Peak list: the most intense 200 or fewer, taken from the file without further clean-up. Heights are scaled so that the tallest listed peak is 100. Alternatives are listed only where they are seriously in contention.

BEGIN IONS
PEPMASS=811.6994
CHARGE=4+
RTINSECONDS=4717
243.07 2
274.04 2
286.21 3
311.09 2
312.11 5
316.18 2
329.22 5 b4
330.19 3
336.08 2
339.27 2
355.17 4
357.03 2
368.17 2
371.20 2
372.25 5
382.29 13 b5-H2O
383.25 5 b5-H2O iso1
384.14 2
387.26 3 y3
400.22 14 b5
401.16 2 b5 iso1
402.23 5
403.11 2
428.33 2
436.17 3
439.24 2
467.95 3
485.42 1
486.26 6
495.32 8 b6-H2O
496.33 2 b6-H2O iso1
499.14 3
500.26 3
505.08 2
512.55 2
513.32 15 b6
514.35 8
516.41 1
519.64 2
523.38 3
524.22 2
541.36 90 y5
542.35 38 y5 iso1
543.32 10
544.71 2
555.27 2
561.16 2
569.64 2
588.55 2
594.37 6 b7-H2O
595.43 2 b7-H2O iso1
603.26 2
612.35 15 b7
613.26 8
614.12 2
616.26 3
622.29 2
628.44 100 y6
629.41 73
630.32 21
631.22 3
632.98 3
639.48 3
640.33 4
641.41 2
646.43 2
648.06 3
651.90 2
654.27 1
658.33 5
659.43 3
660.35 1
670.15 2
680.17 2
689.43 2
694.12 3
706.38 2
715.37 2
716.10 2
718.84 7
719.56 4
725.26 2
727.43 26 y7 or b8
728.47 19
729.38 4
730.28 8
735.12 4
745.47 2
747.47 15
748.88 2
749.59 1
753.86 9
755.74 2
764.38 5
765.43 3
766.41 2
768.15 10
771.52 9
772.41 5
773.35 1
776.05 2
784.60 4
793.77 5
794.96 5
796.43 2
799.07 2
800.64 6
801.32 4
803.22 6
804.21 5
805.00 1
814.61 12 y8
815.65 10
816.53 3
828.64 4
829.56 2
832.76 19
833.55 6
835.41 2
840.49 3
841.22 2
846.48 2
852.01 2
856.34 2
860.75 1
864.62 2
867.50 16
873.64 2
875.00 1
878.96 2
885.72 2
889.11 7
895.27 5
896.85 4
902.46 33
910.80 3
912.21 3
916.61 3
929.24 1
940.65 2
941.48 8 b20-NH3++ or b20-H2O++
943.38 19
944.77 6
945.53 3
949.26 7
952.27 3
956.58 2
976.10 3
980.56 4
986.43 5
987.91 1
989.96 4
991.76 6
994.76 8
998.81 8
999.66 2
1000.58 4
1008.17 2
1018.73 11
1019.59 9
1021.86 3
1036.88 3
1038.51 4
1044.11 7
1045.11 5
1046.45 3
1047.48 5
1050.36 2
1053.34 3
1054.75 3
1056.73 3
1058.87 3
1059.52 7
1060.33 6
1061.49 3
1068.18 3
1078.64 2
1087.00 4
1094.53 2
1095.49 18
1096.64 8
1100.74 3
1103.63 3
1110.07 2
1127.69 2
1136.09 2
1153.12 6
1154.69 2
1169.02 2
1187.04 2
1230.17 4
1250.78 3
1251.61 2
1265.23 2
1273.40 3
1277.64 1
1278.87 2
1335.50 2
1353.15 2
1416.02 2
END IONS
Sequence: GVATAIVDPLVGAIHAADINAFALESVSPGLVR
Match confidence: high
Molecular formula: C146H239N39O44 | Theoretical neutral mass: 3242.7663 Da | Order taken from the database: G1-T4, D8-E25, S26-V27, P29-G30, L31-R33

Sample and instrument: The sample material stems from Cutibacterium granulosum DSM 20700. Enzyme: trypsin. MS/MS on Orbitrap Fusion Lumos, fragmentation by CID. Fragment tolerance: 0.5 m/z.